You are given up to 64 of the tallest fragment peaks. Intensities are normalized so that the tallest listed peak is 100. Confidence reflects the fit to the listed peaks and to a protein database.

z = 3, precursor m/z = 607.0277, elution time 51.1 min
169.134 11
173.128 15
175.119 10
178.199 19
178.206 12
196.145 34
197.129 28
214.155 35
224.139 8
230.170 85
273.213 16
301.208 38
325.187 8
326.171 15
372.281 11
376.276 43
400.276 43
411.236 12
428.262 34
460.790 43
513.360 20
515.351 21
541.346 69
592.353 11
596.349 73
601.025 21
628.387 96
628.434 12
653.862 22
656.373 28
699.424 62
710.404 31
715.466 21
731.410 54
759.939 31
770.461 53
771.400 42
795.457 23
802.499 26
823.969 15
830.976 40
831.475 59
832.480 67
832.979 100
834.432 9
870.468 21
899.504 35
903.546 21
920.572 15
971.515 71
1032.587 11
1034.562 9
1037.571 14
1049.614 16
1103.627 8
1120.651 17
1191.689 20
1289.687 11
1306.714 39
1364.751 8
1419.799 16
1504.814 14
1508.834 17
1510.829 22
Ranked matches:
  (+229.16)-AVIDAAETSSLRK(+229.16): near certain
PTMs: a TMT 6/10/11-plex tag on the N-terminus and a TMT 6/10/11-plex tag on K13 | Theoretical neutral mass: 1818.0617 Da | Share of listed intensity explained: 51% | From protein: E3 ubiquitin/ISG15 ligase TRIM25 (Trim25, Q61510) | Protein positions: 249-261 | Organism: Mus musculus
Fragment assignments: y1 = 376.28, y6 = 920.57, y6^2 = 460.79, y7 = 1049.61, y8 = 1120.65, y9 = 1191.69, y9^2 = 596.35, y10 = 1306.71, y10^2 = 653.86, y11 = 1419.80, y11^2 = 710.40, y12^2 = 759.94, b1 = 301.21, b2 = 400.28, b3 = 513.36, b4 = 628.39, b5 = 699.42, b6 = 770.46, b7 = 899.50, y2-NH3 = 515.35, y3-NH3 = 628.43, y4-NH3 = 715.47, y5-NH3 = 802.50, y6-NH3 = 903.55, y7-NH3 = 1032.59, y8-NH3 = 1103.63, y10-NH3 = 1289.69, a1 = 273.21, a2 = 372.28, p-H2O^3 = 601.03, cleaved tag = 230.17

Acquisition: Species: Mus musculus. The proteins had been digested by trypsin. Note that the data were acquired on Orbitrap Fusion Lumos with HCD fragmentation.